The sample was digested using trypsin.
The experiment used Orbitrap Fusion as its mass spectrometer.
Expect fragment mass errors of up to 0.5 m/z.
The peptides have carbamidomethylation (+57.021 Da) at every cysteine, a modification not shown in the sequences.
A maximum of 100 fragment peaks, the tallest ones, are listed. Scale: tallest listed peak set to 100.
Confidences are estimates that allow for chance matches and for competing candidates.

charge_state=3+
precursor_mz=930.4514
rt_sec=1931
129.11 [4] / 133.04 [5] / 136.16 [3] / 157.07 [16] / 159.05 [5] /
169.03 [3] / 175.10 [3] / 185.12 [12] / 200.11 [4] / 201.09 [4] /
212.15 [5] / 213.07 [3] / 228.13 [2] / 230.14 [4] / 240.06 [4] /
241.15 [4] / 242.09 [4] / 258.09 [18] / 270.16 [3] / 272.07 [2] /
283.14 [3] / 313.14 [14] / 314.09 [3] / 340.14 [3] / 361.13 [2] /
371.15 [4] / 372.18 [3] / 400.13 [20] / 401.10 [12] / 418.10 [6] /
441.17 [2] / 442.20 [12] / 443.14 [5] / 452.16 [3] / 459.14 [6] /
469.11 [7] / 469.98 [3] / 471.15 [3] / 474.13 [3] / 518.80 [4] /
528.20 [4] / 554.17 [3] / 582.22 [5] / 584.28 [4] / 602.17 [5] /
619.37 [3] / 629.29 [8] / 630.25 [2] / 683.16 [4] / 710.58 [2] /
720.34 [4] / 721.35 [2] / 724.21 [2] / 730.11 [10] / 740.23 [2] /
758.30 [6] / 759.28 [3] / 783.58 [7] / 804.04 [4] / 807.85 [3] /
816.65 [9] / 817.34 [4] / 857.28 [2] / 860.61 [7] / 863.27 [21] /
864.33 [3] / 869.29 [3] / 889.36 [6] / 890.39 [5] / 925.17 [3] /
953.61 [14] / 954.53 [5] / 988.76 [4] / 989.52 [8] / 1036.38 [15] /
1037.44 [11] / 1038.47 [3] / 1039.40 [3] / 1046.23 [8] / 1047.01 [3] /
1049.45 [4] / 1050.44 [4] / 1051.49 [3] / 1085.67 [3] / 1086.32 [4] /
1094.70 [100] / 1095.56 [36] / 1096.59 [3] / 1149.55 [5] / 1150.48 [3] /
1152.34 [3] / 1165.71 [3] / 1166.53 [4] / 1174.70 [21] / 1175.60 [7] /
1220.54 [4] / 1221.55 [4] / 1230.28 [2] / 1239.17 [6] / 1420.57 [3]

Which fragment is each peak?
175.10  y1
400.13  y3
528.20  y4
629.29  y5
758.30  y6
889.36  y7
1036.38  y8
1149.55  y9
1220.54  y10
1420.57  y12
953.61  y16++
1046.23  y18++
1094.70  y19++
730.11  y19+++
1174.70  y20++
1239.17  y21++
185.12  b2
313.14  b3
442.20  b4
602.17  b5
157.07  a2 or y1-H2O
159.05  immonium W
443.14  b4 isotope
630.25  y5 isotope
759.28  y6 isotope
1037.44  y8 isotope
1150.48  y9 isotope

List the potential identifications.
ALQECPNAGELWAEAIFMETKPQR
Chance of being right: 0.99

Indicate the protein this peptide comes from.
Pre-mRNA-processing factor 6 (Prp6, Q9VVU6, Drosophila melanogaster), residues 793 to 816.

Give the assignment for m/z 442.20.
m/z 442.20 corresponds to b4, i.e. the first 4 residues (ALQE), charge 1+.